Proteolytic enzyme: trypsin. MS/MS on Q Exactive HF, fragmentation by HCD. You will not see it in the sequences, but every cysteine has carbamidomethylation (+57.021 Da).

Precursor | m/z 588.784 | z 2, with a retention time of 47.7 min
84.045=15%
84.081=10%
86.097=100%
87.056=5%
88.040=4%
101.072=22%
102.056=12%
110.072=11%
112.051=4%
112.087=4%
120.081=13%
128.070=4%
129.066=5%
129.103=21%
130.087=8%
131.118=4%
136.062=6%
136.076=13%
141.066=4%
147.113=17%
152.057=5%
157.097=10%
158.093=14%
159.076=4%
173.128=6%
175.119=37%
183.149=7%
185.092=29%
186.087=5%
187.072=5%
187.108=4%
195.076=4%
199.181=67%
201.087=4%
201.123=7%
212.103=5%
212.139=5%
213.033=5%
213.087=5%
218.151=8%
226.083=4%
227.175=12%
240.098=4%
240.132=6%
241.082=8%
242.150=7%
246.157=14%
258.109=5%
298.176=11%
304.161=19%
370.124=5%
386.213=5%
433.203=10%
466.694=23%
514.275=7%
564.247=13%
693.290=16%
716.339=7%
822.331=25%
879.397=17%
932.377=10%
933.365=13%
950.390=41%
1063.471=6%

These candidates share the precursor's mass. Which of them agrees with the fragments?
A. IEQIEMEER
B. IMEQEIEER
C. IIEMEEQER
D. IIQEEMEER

D = IIQEEMEER. The b and y ion matches total 6 for A, 4 for B, 5 for C and 9 for D.

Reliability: firm, 99%
Explained peaks:
mz,ion
175.119,y1
304.161,y2
433.203,y3
564.247,y4
693.290,y5
822.331,y6
950.390,y7
1063.471,y8
227.175,b2
158.093,y1-NH3
932.377,y7-H2O
933.365,y7-NH3
466.694,y7-H2O²⁺
199.181,a2
240.098,internal-QE-H2O
242.150,internal-IQ
258.109,internal-QE
84.045,imm. E-H2O
86.097,imm. L/I
101.072,imm. Q
102.056,imm. E
112.087,imm. R-NH3